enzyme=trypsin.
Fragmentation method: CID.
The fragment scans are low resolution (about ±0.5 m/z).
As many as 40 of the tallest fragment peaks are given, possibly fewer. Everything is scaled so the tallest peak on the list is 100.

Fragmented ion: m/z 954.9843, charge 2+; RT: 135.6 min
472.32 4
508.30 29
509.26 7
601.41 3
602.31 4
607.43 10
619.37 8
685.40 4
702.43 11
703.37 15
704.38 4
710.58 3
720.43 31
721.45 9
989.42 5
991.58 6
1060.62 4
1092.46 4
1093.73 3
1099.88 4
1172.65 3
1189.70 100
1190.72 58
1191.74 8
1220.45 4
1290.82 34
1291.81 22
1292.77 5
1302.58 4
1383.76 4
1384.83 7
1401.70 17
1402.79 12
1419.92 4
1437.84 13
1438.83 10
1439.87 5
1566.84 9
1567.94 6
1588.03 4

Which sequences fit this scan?
DNIEFTPTAAELVWFR (confidence 99%)

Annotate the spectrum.
508.30: y3 +WFR
607.43: y4 +V
720.43: y5 +L
991.58: y8 +AAE
1189.70: y10 +PT
1290.82: y11 +T
1437.84: y12 +F
1566.84: y13 +E
472.32: b4
619.37: b5 +F
989.42: b9
1060.62: b10 +A
1302.58: b12 +EL
1401.70: b13 +V
1419.92: y12-H2O
710.58: y12-H2O 2+
601.41: b5-H2O
602.31: b5-NH3
703.37: b6-NH3
1383.76: b13-H2O
1384.83: b13-NH3
702.43: y5-H2O or b6-H2O
509.26: y3 isotope
704.38: b6-NH3 isotope
721.45: y5 isotope
1190.72: y10 isotope
1291.81: y11 isotope
1402.79: b13 isotope
1438.83: y12 isotope
1567.94: y13 isotope